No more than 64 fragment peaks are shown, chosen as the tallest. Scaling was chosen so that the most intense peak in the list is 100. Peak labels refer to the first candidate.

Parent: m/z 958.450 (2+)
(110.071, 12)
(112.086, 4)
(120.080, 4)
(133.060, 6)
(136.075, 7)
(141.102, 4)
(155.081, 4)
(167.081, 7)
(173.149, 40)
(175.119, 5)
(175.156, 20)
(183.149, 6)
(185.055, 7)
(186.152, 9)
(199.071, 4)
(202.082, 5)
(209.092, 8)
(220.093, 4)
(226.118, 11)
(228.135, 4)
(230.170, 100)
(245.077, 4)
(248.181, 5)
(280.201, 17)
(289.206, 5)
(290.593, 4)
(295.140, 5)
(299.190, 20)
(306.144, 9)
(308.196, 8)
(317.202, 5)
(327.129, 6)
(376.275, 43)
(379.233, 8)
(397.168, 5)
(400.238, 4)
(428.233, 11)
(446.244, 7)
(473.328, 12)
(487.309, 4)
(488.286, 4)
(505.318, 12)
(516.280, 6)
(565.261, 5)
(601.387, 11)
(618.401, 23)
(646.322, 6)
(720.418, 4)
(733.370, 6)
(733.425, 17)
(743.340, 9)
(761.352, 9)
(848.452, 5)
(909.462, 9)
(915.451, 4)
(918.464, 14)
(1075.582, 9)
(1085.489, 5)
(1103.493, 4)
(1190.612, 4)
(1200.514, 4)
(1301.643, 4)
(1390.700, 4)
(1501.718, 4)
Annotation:
y1 376.28
y2 505.32
y3 618.40
y4 733.43
y5 848.45
y7 1075.58
y8 1190.61
y10 1390.70
b1 397.17
y2-H2O 487.31
y2-NH3 488.29
y9-H2O 1301.64
y11-H2O 1501.72
b2-H3PO4 428.23
b5-H3PO4 743.34
b8-H3PO4 1085.49
b9-H3PO4 1200.51
precursor-H3PO4++ 909.46
intact tag 230.17
Rank 1: (+229.16)-S(+79.97)EAEDNLDDLEK(+229.16) - secure
Elemental formula: C71[13C]8H129N16[15N]2O34P; Calculated monoisotopic mass: 1914.8865 Da; Bond coverage: 9 of 11; Protein's organism: Homo sapiens; Neutral mass: 1914.885 Da; Cleavage: one end was not made by the enzyme; Stretches of unproven order: A3-E4, N6-L7

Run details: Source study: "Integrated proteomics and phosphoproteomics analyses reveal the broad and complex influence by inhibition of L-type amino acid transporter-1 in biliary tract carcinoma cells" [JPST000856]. Material from Homo sapiens was analysed. Experimental condition: strain: HuCCT1; material: biliary tract cancer cells; extract: IMAC phosphopeptide enrichment. Protein digestion was performed with trypsin. Run on Q Exactive.